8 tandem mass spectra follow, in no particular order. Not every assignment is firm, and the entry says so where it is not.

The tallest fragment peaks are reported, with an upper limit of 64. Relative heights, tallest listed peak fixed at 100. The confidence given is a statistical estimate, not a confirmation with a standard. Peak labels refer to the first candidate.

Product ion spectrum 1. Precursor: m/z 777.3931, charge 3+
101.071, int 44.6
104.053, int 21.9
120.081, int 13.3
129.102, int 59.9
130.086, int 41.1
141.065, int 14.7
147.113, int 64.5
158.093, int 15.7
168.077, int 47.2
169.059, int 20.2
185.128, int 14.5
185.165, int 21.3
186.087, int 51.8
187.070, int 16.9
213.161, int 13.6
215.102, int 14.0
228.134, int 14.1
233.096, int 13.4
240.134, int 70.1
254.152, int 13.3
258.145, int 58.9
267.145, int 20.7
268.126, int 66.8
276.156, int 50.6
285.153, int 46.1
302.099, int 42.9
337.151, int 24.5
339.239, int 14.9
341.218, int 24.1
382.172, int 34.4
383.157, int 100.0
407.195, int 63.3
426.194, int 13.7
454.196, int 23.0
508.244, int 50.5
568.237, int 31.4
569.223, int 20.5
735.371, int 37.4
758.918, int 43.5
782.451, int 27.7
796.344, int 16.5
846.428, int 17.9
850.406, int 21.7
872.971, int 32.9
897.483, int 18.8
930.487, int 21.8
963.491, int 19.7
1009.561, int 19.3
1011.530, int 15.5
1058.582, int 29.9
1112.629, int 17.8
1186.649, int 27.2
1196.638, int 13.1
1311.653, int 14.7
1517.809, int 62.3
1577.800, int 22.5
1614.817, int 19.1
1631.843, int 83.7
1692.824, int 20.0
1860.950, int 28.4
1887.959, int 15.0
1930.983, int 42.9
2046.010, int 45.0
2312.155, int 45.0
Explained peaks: 147.11 (y1 +K), 276.16 (y2 +E), 407.20 (y3 +M), 508.24 (y4 +T), 735.37 (y6 +NL), 850.41 (y7 +D), 963.49 (y8 +L), 758.92 (y13^2+), 1631.84 (y14 +N[+0.9840]), 872.97 (y15^2+ +I), 930.49 (y16^2+ +D), 1930.98 (y17 +A), 2046.01 (y18 +D), 186.09 (b2 +QG), 285.15 (b3 +V), 129.10 (y1-H2O), 130.09 (y1-NH3), 258.15 (y2-H2O), 1614.82 (y14-NH3), 168.08 (b2-H2O), 169.06 (b2-NH3), 267.15 (b3-H2O), 268.13 (b3-NH3), 382.17 (b4-H2O), 383.16 (b4-NH3), 454.20 (b5-NH3), 568.24 (b6-H2O), 569.22 (b6-NH3), 796.34 (b8-H2O), 1577.80 (b15-H2O), 1692.82 (b16-NH3), 846.43 (b16-H2O^2+), 101.07 (a1), 158.09 (a2), 185.17 (internal VL-CO), 187.07 (internal DA), 213.16 (internal VL), 215.10 (internal VD), 228.13 (internal QV), 233.10 (internal TM), 302.10 (internal DAD), 341.22 (internal QVL), 104.05 (immonium M)
Possible sequences:
- QGVDADIN[+0.9840]GLRQVLDNLTMEK (0.85)

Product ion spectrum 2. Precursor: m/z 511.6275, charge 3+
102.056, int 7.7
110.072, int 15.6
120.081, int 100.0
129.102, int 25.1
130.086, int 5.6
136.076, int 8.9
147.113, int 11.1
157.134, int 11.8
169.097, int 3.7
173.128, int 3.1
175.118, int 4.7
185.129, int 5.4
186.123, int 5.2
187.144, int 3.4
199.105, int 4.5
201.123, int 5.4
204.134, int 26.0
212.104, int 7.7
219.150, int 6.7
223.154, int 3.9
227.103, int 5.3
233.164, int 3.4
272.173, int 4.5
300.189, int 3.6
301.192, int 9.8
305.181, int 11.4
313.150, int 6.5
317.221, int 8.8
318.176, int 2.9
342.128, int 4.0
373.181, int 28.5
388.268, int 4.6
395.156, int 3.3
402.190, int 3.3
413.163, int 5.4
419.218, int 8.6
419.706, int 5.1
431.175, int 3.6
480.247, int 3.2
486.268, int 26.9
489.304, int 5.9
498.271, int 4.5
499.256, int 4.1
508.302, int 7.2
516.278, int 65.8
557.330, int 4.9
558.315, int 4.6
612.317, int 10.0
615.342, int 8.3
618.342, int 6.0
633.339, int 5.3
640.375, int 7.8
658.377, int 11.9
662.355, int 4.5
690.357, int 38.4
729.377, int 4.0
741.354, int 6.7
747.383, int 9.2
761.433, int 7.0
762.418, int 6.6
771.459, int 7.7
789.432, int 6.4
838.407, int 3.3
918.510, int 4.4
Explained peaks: 147.11 (y1 +K), 204.13 (y2 +G), 305.18 (y3 +T), 516.28 (y5 +PN), 615.34 (y6 +V), 762.42 (y7 +F), 557.33 (b5), 658.38 (b6 +T), 771.46 (b7 +I), 129.10 (y1-H2O), 130.09 (y1-NH3), 186.12 (y2-H2O), 498.27 (y5-H2O), 499.26 (y5-NH3), 173.13 (internal TV-CO), 201.12 (internal TV), 212.10 (internal PN), 313.15 (internal PNT), 120.08 (immonium F)
Possible sequences:
- KLTVDTIFVPNTGK (0.99)

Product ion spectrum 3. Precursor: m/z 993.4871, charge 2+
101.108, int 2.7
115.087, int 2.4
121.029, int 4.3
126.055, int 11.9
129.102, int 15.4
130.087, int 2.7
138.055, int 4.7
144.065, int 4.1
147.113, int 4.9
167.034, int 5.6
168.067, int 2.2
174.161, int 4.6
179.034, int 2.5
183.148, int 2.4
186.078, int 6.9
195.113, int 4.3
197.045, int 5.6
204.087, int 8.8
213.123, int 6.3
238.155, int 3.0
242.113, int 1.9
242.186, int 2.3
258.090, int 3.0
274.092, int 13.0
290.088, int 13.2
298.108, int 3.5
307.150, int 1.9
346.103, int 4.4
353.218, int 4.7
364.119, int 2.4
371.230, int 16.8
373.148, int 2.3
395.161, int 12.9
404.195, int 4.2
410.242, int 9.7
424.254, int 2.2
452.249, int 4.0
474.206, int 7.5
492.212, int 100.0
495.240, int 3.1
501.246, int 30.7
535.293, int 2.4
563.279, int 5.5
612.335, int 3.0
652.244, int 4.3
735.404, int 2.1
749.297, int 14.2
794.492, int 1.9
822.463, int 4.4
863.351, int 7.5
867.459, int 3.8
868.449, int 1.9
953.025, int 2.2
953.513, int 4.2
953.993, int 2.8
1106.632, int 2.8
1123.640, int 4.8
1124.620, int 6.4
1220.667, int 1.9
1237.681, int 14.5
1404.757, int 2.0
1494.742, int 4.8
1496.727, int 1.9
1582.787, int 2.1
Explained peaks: 147.11 (y1 +K), 298.11 (y2 +C[+47.9847]), 395.16 (y3 +P), 492.21 (y4 +P), 652.24 (y5 +C[+57.0215]), 749.30 (y6 +P), 863.35 (y7 +N), 242.19 (b2 +KL), 371.23 (b3 +E), 612.34 (b6 +PSG), 822.46 (b8 +PI), 1123.64 (b11 +STI), 1237.68 (b12 +N), 129.10 (y1-H2O), 130.09 (y1-NH3), 474.21 (y4-H2O), 353.22 (b3-H2O), 1220.67 (b12-NH3), 101.11 (a1), 195.11 (internal PP), 242.11 (internal PSG), 258.09 (internal PC[+57.0215]), 452.25 (internal PSGPI)
Possible sequences:
- KLEPSGPISTINPC[+57.0215]PPC[+47.9847]K (0.90)

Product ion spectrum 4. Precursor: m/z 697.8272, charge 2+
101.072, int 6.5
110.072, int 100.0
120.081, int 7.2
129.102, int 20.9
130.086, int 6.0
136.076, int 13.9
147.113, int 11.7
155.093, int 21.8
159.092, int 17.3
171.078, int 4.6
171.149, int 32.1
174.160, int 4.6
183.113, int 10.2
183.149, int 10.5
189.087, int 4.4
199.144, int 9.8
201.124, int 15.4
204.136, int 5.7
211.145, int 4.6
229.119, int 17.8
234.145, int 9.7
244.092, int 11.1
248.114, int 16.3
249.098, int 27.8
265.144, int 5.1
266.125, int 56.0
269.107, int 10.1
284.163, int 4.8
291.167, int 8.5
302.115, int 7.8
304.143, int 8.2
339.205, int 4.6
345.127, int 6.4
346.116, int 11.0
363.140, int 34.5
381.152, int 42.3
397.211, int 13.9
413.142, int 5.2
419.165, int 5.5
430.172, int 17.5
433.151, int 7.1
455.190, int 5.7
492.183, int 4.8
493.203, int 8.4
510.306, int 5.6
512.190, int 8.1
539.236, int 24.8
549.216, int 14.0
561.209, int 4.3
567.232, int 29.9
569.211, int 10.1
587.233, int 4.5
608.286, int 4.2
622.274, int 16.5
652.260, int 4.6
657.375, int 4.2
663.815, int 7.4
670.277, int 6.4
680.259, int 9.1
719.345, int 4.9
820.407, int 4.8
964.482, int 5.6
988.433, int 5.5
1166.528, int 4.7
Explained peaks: 147.11 (y1 +K), 234.15 (y2 +S), 397.21 (y3 +Y), 964.48 (y8), 229.12 (b2 +LD), 129.10 (y1-H2O), 130.09 (y1-NH3), 201.12 (a2), 120.08 (immonium F), 136.08 (immonium Y)
Possible sequences:
- LDSDGSYFIYSK (0.90)

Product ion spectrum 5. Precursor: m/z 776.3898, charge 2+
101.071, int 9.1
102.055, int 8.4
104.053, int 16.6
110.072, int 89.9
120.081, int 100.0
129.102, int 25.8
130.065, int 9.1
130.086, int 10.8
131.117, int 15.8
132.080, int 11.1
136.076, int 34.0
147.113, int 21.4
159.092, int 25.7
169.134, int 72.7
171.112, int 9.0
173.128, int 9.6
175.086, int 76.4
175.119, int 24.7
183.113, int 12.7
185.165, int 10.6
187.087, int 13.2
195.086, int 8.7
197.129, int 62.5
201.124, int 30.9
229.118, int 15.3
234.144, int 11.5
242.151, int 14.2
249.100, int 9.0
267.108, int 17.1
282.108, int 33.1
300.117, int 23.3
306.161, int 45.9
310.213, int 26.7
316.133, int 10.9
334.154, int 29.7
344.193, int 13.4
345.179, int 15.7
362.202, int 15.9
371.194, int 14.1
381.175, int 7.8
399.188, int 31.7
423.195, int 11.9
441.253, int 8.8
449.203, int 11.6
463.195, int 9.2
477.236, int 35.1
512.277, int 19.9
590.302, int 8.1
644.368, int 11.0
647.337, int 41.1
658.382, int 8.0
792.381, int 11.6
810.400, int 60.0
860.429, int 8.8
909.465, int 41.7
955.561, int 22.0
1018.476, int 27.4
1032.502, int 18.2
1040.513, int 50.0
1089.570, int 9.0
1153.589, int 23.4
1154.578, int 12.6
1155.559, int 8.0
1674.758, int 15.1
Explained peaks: 147.11 (y1 +K), 234.14 (y2 +S), 362.20 (y3 +Q), 477.24 (y4 +D), 647.34 (y6 +GL), 810.40 (y7 +Y), 909.47 (y8 +V), 1040.51 (y9 +M), 1153.59 (y10 +L), 300.12 (b3 +DSP), 399.19 (b4 +V), 512.28 (b5 +L), 129.10 (y1-H2O), 130.09 (y1-NH3), 344.19 (y3-H2O), 345.18 (y3-NH3), 792.38 (y7-H2O), 282.11 (b3-H2O), 381.18 (b4-H2O), 371.19 (a4), 310.21 (internal PVL), 441.25 (internal PVLM), 449.20 (internal YGLD), 101.07 (immonium Q), 104.05 (immonium M), 136.08 (immonium Y)
Possible sequences:
- DSPVLMVYGLDQSK (0.99)

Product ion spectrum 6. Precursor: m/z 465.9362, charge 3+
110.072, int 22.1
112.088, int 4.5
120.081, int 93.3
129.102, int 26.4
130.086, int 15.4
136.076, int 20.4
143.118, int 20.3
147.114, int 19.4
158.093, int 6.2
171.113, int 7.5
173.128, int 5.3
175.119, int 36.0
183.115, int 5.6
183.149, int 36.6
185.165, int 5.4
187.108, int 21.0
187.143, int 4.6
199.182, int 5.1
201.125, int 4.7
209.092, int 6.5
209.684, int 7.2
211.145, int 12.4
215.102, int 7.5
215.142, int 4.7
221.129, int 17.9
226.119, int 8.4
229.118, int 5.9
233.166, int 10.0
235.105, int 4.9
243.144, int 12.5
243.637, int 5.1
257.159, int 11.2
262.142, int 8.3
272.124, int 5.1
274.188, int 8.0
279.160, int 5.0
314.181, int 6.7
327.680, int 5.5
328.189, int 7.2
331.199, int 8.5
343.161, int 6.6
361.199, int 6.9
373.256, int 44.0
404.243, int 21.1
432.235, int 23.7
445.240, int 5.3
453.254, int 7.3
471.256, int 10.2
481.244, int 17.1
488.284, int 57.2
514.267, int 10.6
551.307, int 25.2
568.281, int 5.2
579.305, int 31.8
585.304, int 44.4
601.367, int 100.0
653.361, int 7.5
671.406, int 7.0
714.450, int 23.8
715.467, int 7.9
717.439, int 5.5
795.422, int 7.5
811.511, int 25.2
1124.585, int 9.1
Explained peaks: 175.12 (y1 +R), 274.19 (y2 +V), 373.26 (y3 +V), 488.28 (y4 +D), 601.37 (y5 +I), 714.45 (y6 +I), 811.51 (y7 +P), 243.14 (b2 +NK), 514.27 (b5 +N[+0.9840]GV), 585.30 (b6 +A), 158.09 (y1-NH3), 257.16 (y2-NH3), 471.26 (y4-NH3), 226.12 (b2-NH3), 568.28 (b6-NH3), 272.12 (internal N[+0.9840]GV), 328.19 (internal IDV), 343.16 (internal N[+0.9840]GVA), 112.09 (immonium R-NH3)
Possible sequences:
- NKN[+0.9840]GVAPIIDVVR (0.95)

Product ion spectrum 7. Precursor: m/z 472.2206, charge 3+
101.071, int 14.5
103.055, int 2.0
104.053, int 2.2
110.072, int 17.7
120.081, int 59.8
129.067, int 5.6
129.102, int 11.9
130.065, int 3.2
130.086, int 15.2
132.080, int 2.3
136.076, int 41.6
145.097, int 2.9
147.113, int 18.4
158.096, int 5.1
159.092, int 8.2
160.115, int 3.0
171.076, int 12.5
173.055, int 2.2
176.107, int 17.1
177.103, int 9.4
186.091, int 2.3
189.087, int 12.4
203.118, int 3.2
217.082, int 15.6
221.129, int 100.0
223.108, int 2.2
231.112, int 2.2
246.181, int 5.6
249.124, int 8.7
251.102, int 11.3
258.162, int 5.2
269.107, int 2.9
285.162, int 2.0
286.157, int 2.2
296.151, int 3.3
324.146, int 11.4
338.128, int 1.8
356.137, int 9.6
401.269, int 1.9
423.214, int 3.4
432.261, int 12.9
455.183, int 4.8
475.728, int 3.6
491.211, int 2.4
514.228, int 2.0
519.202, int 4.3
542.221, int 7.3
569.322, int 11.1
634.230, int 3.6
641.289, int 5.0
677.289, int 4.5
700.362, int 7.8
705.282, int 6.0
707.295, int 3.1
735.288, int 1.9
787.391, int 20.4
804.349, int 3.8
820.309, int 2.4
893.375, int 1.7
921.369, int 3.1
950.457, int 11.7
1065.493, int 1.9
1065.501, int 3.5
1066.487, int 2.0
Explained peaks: 147.11 (y1 +K), 246.18 (y2 +V), 432.26 (y3 +W), 569.32 (y4 +H), 285.16 (y4^2+), 787.39 (y6 +AM[+15.9949]), 950.46 (y7 +Y), 475.73 (y7^2+), 1065.49 (y8 +D), 249.12 (b2 +TF), 129.10 (y1-H2O), 130.09 (y1-NH3), 231.11 (b2-H2O), 221.13 (a2), 189.09 (internal TD-CO), 217.08 (internal TD), 258.16 (internal WV-CO), 286.16 (internal WV), 296.15 (internal HW-CO), 324.15 (internal HW), 356.14 (internal AM[+15.9949]H), 423.21 (internal HWV), 519.20 (internal YAM[+15.9949]H), 542.22 (internal AM[+15.9949]HW), 104.05 (immonium M), 110.07 (immonium H), 120.08 (immonium F), 136.08 (immonium Y), 159.09 (immonium W), 1066.49 (y8 isotope)
Possible sequences:
- TFTDYAM[+15.9949]HWVK (0.99)

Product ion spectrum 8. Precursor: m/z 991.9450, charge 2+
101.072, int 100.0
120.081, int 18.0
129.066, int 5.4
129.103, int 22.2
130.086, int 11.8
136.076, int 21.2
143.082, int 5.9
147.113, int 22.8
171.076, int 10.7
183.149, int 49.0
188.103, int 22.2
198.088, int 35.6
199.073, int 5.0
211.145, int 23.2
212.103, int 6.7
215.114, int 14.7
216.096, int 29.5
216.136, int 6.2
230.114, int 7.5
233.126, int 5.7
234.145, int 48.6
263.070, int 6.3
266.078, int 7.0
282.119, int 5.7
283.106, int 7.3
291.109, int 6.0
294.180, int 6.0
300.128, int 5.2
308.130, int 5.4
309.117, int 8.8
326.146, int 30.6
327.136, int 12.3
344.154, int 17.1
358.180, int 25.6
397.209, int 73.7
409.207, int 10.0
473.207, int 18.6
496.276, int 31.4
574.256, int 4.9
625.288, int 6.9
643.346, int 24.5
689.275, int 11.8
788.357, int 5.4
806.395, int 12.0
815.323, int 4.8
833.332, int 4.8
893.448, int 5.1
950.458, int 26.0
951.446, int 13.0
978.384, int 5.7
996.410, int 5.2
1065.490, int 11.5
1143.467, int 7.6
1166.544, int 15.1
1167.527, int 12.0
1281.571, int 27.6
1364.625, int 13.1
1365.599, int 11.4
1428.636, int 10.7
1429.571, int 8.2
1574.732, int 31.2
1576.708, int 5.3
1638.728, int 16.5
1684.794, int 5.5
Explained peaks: 147.11 (y1 +K), 234.15 (y2 +S), 397.21 (y3 +Y), 230.11 (b2 +QT), 129.10 (y1-H2O), 130.09 (y1-NH3), 216.14 (y2-H2O), 1576.71 (y14-H2O), 212.10 (b2-H2O), 689.28 (b8-NH3), 101.07 (a1), 136.08 (immonium Y)
Possible sequences:
- QTTGSGSSQELDHEQYSK with an M+1 precursor (0.60)

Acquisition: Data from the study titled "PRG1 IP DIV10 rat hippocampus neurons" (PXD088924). Organism: Rattus norvegicus. Cleavage enzyme: trypsin. The mass spectrometer was Q Exactive HF-X. Where isotope peaks gave a fragment's charge, it was converted to its singly charged m/z.